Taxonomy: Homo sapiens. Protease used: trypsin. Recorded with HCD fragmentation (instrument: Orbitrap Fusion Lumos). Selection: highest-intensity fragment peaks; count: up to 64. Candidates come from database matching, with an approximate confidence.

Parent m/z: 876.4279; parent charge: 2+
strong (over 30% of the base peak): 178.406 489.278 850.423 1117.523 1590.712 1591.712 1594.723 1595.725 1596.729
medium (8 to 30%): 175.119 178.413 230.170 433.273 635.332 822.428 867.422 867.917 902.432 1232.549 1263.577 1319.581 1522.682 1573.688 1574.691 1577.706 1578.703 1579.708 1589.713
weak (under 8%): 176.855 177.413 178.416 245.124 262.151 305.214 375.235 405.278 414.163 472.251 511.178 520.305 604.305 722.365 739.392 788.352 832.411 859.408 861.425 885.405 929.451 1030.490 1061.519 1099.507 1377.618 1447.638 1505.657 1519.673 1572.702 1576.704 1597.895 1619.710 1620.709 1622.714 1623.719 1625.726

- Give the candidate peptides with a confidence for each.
  [+304.2071]-QSDSQPNSDNLSR
Probability: 99%
Other possibilities: n/a

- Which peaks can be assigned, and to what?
  175.119 -> y1 | 262.151 -> y2 | 375.235 -> y3 | 489.278 -> y4 | 604.305 -> y5 | 902.432 -> y8 | 1030.490 -> y9 | 1117.523 -> y10 | 1232.549 -> y11 | 1319.581 -> y12 | 433.273 -> b1 | 520.305 -> b2 | 635.332 -> b3 | 722.365 -> b4 | 850.423 -> b5 | 1061.519 -> b7 | 1263.577 -> b9 | 1377.618 -> b10 | 245.124 -> y2-17 | 472.251 -> y4-17 | 788.352 -> y7-17 | 885.405 -> y8-17 | 1099.507 -> y10-18 | 832.411 -> b5-18 | 405.278 -> a1 | 822.428 -> a5 | 867.422 -> precursor-18(2+) | 867.917 -> precursor-17(2+) | 414.163 -> internal-PNSD | 305.214 -> intact tag

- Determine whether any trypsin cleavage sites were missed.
  No, none.

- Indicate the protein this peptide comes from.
  Pleckstrin homology domain-containing family A member 1 (PLEKHA1, Q9HB21), residues 118 to 130.